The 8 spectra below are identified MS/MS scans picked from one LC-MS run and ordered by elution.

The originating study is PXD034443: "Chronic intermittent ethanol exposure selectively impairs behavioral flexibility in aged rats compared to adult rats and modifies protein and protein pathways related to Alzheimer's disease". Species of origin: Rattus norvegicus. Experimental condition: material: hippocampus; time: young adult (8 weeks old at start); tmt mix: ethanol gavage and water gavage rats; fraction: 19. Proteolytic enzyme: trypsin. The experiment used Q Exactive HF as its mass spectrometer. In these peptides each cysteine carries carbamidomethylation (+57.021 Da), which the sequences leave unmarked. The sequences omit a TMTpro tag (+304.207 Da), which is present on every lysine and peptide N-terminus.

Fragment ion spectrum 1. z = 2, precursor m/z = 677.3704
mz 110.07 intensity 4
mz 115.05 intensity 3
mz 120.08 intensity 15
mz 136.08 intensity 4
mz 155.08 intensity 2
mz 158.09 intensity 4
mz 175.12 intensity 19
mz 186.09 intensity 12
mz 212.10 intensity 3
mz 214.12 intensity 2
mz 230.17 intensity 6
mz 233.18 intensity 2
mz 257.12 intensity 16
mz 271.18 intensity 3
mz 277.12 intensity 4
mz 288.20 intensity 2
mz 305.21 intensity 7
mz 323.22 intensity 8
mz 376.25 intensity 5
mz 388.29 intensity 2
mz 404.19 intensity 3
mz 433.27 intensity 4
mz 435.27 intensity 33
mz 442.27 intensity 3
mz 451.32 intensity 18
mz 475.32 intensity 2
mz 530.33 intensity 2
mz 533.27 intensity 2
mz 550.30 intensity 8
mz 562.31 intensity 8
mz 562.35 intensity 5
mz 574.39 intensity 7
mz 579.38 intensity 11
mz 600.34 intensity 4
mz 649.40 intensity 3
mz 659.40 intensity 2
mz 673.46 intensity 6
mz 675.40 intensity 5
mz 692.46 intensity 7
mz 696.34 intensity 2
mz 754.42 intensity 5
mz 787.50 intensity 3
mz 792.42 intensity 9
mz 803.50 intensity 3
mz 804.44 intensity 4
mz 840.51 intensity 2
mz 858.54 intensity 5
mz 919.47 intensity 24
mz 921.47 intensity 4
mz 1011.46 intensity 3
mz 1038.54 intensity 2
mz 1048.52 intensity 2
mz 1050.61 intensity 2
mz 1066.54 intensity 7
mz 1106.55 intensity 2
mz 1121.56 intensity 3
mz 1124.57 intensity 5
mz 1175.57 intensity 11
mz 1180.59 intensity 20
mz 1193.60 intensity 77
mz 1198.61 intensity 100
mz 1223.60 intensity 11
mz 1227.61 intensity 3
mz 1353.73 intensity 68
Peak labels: 1353.73 parent, 435.27 y3, 919.47 b5, 175.12 y1, 120.08 imm(F), 792.42 y6, 550.30 y4, 562.31 b2, 1066.54 b6, 305.21 tag ion, 675.40 b3, 921.47 y7, 158.09 y1-NH3, 433.27 b1, 804.44 b4, 271.18 y2-NH3, 1048.52 b6-H2O, 288.20 y2, 1038.54 a6, 533.27 y4-NH3
Possible peptides:
1. QELEDFLR (confidence 99%)
Taxon: Rattus norvegicus

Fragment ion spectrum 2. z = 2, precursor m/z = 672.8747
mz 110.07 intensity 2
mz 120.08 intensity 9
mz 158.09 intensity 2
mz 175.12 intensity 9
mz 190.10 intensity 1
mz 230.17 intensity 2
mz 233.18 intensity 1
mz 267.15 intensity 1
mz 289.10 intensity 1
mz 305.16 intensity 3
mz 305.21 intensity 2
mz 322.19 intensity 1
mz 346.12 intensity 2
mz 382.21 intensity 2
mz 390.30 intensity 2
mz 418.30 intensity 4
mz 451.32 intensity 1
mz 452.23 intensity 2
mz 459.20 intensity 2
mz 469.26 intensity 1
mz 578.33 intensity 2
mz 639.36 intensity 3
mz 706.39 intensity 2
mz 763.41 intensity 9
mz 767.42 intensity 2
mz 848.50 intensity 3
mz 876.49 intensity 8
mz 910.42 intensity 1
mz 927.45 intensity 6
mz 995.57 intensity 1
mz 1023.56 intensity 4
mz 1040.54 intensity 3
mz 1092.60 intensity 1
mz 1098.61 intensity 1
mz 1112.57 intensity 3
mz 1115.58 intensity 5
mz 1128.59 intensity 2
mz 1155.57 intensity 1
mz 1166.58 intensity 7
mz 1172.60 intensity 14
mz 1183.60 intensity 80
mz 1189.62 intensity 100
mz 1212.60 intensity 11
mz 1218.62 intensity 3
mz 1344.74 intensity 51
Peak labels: 1344.74 parent, 763.41 b4, 120.08 imm(F), 175.12 y1, 876.49 b5, 927.45 y7, 418.30 b1, 1023.56 b6, 305.16 y2-NH3, 848.50 a5, 639.36 y5, 767.42 y6, 305.21 tag ion, 578.33 b2, 390.30 a1, 158.09 y1-NH3, 706.39 b3, 452.23 y3-NH3, 322.19 y2, 910.42 y7-NH3, 469.26 y3, 995.57 a6
Possible peptides:
1. LCQGLFFR (confidence 99%)
Taxon: Rattus norvegicus

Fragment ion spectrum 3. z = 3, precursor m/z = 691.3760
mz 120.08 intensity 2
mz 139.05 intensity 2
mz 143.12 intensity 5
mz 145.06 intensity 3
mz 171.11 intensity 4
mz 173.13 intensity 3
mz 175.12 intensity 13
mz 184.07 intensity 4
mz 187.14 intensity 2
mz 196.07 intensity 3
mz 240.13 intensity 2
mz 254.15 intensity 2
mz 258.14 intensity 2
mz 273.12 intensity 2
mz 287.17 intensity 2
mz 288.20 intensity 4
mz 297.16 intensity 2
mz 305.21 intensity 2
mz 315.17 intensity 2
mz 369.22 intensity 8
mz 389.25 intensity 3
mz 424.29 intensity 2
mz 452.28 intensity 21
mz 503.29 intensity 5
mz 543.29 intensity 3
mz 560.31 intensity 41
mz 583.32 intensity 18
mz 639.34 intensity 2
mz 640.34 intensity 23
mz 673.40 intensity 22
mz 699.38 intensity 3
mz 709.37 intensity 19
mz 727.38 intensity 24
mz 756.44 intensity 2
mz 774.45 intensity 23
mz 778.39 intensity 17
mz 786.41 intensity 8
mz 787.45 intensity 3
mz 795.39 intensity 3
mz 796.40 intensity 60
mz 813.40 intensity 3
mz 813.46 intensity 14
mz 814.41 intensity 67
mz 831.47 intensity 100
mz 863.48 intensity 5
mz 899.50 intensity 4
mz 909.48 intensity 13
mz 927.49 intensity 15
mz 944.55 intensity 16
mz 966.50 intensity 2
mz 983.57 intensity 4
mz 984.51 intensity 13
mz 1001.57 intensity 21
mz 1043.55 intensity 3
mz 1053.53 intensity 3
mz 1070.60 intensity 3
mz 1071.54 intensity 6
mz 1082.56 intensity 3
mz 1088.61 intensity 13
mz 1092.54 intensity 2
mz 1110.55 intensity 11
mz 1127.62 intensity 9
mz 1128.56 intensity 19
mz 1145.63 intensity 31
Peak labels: 831.47 y8, 814.41 b5, 796.40 b5-H2O, 560.31 y5, 1145.63 y12, 727.38 b4, 640.34 b3, 774.45 y7, 673.40 y6, 1001.57 y10, 452.28 b1, 709.37 b4-H2O, 1128.56 b9, 583.32 b2, 944.55 y9, 927.49 b6, 813.46 y8-H2O, 909.48 b6-H2O, 175.12 y1, 1088.61 y11, 984.51 b7, 1110.55 b9-H2O, 1127.62 y12-H2O, 786.41 a5, 1071.54 b8, 503.29 y4, 143.12 int(LG-CO), 983.57 y10-H2O, 899.50 a6, 171.11 int(LG), 288.20 y2, 1053.53 b8-H2O, 1070.60 y11-H2O, 145.06 int(GS), 699.38 a4, 389.25 y3, 1043.55 a8, 543.29 y5-NH3, 120.08 imm(F), 424.29 a1, 240.13 int(SLG-H2O), 966.50 b7-H2O, 305.21 tag ion, 258.14 int(SLG), 315.17 int(LGSG), 273.12 int(GNT), 756.44 y7-H2O
Possible peptides:
1. FMGSSLGSGLGTLGNTIR (confidence 99%)
Taxon: Rattus norvegicus

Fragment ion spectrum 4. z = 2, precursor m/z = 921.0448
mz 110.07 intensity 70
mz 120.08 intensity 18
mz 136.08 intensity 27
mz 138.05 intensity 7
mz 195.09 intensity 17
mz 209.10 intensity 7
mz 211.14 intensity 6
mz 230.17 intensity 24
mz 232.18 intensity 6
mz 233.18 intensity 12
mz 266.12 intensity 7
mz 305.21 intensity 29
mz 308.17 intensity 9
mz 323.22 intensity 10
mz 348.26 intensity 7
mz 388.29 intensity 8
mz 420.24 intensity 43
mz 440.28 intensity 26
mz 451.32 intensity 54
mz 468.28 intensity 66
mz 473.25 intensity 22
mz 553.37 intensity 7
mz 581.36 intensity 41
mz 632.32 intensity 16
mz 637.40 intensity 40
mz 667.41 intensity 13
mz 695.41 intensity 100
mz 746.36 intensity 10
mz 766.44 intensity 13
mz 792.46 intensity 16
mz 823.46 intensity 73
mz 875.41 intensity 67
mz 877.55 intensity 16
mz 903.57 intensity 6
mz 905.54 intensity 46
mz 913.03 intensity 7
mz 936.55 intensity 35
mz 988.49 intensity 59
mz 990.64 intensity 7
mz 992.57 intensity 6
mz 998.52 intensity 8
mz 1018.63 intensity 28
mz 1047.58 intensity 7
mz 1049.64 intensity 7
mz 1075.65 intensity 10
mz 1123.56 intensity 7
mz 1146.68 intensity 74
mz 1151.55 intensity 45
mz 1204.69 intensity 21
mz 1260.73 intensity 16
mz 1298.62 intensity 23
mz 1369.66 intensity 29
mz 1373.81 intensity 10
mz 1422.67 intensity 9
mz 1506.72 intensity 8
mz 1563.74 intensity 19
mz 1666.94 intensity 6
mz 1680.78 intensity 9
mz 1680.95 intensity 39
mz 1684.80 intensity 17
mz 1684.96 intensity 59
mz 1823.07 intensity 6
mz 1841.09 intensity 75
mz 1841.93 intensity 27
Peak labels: 695.41 b3, 1146.68 y7, 823.46 y4, 468.28 b1, 451.32 y1, 905.54 b5, 581.36 b2, 637.40 y2, 936.55 y5, 305.21 tag ion, 1018.63 b6, 136.08 imm(Y), 440.28 a1, 1204.69 b8, 877.55 a5, 792.46 b4, 1260.73 y8, 667.41 a3, 766.44 y3, 1373.81 y9, 1075.65 b7, 990.64 a6, 553.37 a2, 1049.64 y6, 211.14 int(PL)
Possible peptides:
1. YLNPLLGEWK (confidence 99%)
Taxon: Rattus norvegicus

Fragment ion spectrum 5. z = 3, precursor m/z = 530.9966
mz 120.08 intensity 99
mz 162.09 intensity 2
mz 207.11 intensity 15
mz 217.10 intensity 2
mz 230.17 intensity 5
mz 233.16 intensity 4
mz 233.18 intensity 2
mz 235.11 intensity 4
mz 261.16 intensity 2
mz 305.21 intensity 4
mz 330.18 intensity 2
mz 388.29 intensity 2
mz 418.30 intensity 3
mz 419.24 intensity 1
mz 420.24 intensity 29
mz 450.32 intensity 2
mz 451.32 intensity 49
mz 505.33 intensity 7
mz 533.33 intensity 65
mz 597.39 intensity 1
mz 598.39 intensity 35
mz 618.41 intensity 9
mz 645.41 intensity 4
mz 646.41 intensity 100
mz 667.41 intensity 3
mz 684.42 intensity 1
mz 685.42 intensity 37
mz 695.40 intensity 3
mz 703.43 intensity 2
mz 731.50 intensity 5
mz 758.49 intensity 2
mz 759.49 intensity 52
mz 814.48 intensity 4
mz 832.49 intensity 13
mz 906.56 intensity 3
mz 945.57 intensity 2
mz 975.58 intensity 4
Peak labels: 646.41 b3, 120.08 imm(F), 533.33 b2, 759.49 b4, 451.32 y1, 685.42 y3, 598.39 y2, 420.24 b1, 207.11 int(FS-CO), 832.49 y4, 618.41 a3, 505.33 a2, 731.50 a4, 975.58 b6-H2O, 235.11 int(FS), 814.48 y4-H2O, 233.16 int(LF-CO), 305.21 tag ion, 667.41 y3-H2O, 906.56 b5, 217.10 int(FS-H2O), 261.16 int(LF), 945.57 y5
Possible peptides:
1. DIILFSFK (confidence 99%)
Taxon: Rattus norvegicus

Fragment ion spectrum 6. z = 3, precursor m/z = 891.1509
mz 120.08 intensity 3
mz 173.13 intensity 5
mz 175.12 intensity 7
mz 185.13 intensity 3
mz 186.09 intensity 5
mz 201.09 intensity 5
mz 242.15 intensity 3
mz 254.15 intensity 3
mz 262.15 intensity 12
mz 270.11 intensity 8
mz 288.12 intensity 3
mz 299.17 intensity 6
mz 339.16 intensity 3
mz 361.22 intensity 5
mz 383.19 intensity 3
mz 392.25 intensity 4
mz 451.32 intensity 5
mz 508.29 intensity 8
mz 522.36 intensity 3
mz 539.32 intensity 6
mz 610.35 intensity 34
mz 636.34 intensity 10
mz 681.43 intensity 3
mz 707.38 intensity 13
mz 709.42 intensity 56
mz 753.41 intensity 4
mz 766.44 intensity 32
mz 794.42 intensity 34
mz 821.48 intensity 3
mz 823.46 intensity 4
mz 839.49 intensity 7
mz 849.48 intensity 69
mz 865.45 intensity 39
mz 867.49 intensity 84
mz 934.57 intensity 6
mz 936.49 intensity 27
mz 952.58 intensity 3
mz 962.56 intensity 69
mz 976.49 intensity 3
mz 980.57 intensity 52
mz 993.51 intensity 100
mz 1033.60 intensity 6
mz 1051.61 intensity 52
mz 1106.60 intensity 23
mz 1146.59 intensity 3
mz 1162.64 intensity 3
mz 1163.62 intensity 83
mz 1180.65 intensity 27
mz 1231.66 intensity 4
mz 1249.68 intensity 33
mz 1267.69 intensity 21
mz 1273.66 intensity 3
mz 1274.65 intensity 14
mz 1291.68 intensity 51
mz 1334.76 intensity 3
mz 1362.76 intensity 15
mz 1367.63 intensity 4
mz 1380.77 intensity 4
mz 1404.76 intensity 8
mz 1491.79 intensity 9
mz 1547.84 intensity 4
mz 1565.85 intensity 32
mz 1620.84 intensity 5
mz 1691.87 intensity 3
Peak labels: 993.51 y10, 867.49 b6, 1163.62 y12, 849.48 b6-H2O, 962.56 b7-H2O, 709.42 b4, 1051.61 b8, 980.57 b7, 1291.68 y13, 865.45 y8, 610.35 b3, 794.42 y7, 1249.68 b10-H2O, 1565.85 b13, 766.44 b5, 1180.65 b9, 936.49 y9, 1106.60 y11, 1267.69 b10, 1362.76 b11-H2O, 1274.65 y13-NH3, 707.38 y6, 262.15 y2, 636.34 y5, 1491.79 y15, 508.29 y4, 270.11 int(AES-H2O), 1404.76 y14, 175.12 y1, 839.49 a6, 539.32 b2, 299.17 int(IQG), 1033.60 b8-H2O, 186.09 int(QG), 201.09 int(AE), 361.22 y3, 1620.84 y16, 1547.84 b13-H2O, 392.25 b1, 1380.77 b11, 120.08 imm(F), 1273.66 y13-H2O, 185.13 int(LA), 1146.59 y12-NH3, 242.15 int(IQ), 976.49 y10-NH3, 1691.87 y17, 681.43 a4, 952.58 a7, 1162.64 b9-H2O, 288.12 int(AES)
Possible peptides:
1. SFAVGTLAESIQGLGAASAQFVSR (confidence 99%)
Taxon: Rattus norvegicus

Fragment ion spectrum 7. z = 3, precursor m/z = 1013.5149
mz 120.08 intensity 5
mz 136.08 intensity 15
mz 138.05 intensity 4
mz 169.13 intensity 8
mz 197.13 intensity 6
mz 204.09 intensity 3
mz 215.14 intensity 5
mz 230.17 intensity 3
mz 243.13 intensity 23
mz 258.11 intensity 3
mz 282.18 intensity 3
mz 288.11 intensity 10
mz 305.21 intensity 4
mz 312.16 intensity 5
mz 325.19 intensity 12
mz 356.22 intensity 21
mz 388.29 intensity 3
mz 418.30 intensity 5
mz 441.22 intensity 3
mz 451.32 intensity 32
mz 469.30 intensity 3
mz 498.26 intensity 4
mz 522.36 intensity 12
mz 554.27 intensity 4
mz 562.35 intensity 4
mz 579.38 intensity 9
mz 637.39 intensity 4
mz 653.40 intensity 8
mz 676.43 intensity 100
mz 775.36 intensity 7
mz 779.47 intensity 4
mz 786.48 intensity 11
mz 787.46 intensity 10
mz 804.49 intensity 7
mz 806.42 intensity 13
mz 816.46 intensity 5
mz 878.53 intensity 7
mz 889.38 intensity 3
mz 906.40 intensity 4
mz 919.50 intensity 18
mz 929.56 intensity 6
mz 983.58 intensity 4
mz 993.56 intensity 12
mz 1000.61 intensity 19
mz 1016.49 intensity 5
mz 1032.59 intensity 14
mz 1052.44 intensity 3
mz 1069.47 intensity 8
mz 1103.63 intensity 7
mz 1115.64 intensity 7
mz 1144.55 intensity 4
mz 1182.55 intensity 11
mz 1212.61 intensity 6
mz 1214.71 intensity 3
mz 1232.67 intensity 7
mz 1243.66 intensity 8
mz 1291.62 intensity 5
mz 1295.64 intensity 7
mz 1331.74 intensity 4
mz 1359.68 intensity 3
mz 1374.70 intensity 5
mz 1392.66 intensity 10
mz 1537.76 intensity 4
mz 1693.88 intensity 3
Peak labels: 993.56 b6, 1392.66 y11, 1243.66 b9-H2O, 878.53 b5, 929.56 b6-CH4SO, 1016.49 y8, 418.30 b1, 1291.62 y10, 120.08 imm(F), 779.47 b4, 1144.55 y9, 554.27 y4, 305.21 tag ion
Possible peptides:
1. IM(+15.99)TLVDPNGQGTVTFQSFIDFMTR (confidence 90%)
Taxon: Rattus norvegicus

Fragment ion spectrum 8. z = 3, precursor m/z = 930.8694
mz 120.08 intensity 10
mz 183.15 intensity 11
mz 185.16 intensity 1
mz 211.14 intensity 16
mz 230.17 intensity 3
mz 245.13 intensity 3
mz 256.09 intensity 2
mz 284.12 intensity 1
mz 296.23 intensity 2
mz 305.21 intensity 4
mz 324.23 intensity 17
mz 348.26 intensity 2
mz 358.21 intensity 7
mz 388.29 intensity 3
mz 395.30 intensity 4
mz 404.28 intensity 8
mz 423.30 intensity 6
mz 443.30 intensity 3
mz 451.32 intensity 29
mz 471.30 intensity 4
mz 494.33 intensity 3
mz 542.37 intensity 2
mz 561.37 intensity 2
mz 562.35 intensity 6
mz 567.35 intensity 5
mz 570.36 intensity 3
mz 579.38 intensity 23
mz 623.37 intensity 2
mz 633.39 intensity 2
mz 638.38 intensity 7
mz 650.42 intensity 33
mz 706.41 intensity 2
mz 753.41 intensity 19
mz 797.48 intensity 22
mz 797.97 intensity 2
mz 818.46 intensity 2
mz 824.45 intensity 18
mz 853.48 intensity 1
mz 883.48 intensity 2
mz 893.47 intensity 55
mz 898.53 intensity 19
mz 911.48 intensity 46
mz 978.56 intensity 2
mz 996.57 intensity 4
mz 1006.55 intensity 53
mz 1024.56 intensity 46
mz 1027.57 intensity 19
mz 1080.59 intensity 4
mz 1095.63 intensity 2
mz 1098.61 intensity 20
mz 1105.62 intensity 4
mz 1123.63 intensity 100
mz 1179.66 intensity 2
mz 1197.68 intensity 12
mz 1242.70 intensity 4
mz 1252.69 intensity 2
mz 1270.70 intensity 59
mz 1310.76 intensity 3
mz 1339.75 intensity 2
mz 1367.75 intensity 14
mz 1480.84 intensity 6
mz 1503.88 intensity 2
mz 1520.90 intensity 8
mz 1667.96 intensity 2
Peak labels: 1123.63 b8, 1270.70 b9, 893.47 b6-H2O, 1006.55 b7-H2O, 1024.56 b7, 911.48 b6, 650.42 y3, 451.32 y1, 579.38 y2, 797.48 y4, 1098.61 y7, 898.53 y5, 753.41 b4, 1027.57 y6, 824.45 b5, 324.23 int(PLL), 211.14 int(PL), 1367.75 b10, 1197.68 y8, 183.15 int(PL-CO), 120.08 imm(F), 1520.90 y11, 404.28 b1, 638.38 b3, 358.21 int(FPL), 423.30 int(PLLV), 1480.84 b11, 562.35 y2-NH3, 567.35 b2, 1105.62 b8-H2O, 996.57 a7, 471.30 int(FPLL), 1080.59 y7-H2O, 1242.70 a9, 305.21 tag ion, 245.13 int(FP), 1310.76 y9, 494.33 int(PLLVA), 1095.63 a8, 1252.69 b9-H2O, 623.37 int(PLLVAE), 1179.66 y8-H2O, 883.48 a6, 1503.88 y11-NH3, 561.37 y2-H2O, 1339.75 a10, 633.39 y3-NH3, 1667.96 y12
Possible peptides:
1. VYADASLVFPLLVAETFAQK (confidence 99%)
Taxon: Rattus norvegicus